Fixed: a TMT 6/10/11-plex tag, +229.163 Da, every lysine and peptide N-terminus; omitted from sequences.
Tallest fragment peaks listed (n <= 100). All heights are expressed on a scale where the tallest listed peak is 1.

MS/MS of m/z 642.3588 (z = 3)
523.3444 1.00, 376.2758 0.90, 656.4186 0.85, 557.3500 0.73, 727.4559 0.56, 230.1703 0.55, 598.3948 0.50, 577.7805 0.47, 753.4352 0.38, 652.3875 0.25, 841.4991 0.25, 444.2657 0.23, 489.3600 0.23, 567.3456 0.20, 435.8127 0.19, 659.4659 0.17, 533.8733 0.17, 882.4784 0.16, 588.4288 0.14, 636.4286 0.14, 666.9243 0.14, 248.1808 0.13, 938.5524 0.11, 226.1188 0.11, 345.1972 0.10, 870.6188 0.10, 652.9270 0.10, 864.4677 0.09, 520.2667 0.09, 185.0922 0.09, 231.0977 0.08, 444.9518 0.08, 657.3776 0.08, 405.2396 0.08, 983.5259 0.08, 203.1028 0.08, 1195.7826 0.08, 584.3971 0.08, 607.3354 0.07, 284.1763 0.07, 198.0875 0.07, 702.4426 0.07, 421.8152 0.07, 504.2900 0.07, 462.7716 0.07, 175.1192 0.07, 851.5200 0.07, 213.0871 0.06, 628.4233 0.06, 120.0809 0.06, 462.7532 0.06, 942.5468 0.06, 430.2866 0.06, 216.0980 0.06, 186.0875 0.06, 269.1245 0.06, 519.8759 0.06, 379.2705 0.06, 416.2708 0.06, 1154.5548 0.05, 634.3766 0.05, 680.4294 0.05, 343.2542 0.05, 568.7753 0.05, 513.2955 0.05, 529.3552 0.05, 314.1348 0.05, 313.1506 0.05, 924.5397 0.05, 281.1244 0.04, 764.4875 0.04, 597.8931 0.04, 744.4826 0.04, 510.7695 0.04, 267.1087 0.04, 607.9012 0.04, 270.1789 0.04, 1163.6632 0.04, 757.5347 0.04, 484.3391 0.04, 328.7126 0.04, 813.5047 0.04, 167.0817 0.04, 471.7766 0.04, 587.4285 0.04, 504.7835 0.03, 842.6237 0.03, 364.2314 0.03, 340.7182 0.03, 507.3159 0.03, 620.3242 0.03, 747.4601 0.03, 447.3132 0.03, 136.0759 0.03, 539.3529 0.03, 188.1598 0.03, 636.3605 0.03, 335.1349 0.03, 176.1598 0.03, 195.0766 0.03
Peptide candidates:
1) DVLVANTTETEFK, 99%
Modified residues: only the fixed ones; Chemical formula: C80[13C]8H143N17[15N]2O28; Calculated mass: 1924.0559 Da; Backbone bonds with an ion: 12 of 12; Protein match: BcDNA.GH08312 (Sap-r, Q9Y125); Residues: 299-311; Protein's organism: Drosophila melanogaster; Order not shown by the fragments: none
Peak labels: 120.0809 (Imm-F), 185.0922 (TT-18 internal), 186.0875 (AN internal), 198.0875 (NT-18 internal), 203.1028 (TT internal), 213.0871 (TE-18 internal), 216.0980 (NT internal), 230.1703 (intact tag), 231.0977 (TE internal), 345.1972 (b1), 376.2758 (y1), 416.2708 (a2), 444.2657 (b2), 523.3444 (y2), 529.3552 (a3), 557.3500 (b3), 628.4233 (a4), 634.3766 (y3-18), 636.3605 (prec-18(3+)), 652.3875 (y3), 656.4186 (b4), 727.4559 (b5), 753.4352 (y4), 813.5047 (a6), 841.4991 (b6), 864.4677 (y5-18), 882.4784 (y5), 924.5397 (b7-18), 942.5468 (b7), 983.5259 (y6)

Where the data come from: Organism: Drosophila melanogaster. Recorded for this sample: run type: fraction series; strain: w1118; material: thorax (skeletal muscle), male; mixed conditions: age 1 week and 8 weeks; fraction: 11. The proteins underwent trypsin digestion. The instrument was Orbitrap Fusion, and the fragmentation method was HCD.